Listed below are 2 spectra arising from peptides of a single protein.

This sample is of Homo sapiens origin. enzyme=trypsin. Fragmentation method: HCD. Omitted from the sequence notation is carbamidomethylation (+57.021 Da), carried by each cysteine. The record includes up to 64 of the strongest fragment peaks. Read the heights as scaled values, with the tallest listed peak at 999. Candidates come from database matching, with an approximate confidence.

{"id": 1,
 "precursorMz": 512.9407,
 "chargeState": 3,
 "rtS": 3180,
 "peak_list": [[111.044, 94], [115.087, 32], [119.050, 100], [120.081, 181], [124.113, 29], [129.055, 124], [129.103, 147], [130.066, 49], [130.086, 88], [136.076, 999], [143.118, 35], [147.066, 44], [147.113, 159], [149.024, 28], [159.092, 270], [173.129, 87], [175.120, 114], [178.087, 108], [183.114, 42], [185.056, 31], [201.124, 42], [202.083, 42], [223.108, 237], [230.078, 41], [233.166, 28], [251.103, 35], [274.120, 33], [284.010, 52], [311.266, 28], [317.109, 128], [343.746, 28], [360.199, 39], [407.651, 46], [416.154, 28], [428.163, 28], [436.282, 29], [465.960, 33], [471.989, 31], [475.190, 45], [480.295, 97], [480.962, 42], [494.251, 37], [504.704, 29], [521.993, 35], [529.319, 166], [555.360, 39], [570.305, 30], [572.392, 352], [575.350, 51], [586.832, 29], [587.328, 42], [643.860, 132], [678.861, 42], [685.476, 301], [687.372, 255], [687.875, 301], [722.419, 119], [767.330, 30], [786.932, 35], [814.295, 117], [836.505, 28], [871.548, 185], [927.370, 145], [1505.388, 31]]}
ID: YSNDWWIGRLVK (confidence 0.99)
Peaks accounted for: 147.113 = y1 | 572.392 = y5 | 685.476 = y6 | 871.548 = y7 | 436.282 = y7^2 | 529.319 = y8^2 | 586.832 = y9^2 | 643.860 = y10^2 | 687.372 = y11^2 | 251.103 = b2 | 129.103 = y1-H2O | 130.086 = y1-NH3 | 555.360 = y5-NH3 | 678.861 = y11-NH3^2 | 223.108 = a2 | 202.083 = int(SN) | 230.078 = int(ND) | 317.109 = int(SND) | 416.154 = int(NDW) | 136.076 = immonium Y | 159.092 = immonium W | 687.875 = y11^2 13C

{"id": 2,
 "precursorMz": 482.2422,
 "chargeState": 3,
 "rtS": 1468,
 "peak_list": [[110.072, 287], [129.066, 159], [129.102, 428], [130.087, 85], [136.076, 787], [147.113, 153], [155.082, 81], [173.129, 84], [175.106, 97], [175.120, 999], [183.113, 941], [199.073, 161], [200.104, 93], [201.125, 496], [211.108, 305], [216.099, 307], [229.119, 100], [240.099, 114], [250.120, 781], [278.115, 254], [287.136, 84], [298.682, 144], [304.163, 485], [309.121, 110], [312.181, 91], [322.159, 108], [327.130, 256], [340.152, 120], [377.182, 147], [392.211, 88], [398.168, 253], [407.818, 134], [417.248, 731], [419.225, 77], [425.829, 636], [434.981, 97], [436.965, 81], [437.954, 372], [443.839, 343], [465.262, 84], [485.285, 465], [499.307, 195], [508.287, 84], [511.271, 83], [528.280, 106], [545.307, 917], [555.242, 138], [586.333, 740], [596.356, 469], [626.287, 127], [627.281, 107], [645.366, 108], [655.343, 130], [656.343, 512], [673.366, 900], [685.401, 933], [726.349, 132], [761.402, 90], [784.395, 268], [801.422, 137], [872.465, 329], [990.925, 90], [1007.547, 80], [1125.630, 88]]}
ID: EVESQAQQQLER (confidence 0.99)
Peaks accounted for: 175.120 = y1 | 304.163 = y2 | 417.248 = y3 | 545.307 = y4 | 673.366 = y5 | 801.422 = y6 | 872.465 = y7 | 229.119 = b2 | 287.136 = y2-NH3 | 528.280 = y4-NH3 | 656.343 = y5-NH3 | 784.395 = y6-NH3 | 392.211 = y6-H2O^2 | 211.108 = b2-H2O | 340.152 = b3-H2O | 555.242 = b5-H2O | 626.287 = b6-H2O | 201.125 = a2

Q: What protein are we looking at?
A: Voltage-dependent L-type calcium channel subunit beta-3 (CACNB3, P54284).

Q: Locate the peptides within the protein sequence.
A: EVESQAQQQLER (43-54), YSNDWWIGRLVK (99-110).

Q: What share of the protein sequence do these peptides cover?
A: 5%, that is 24 of 484 residues.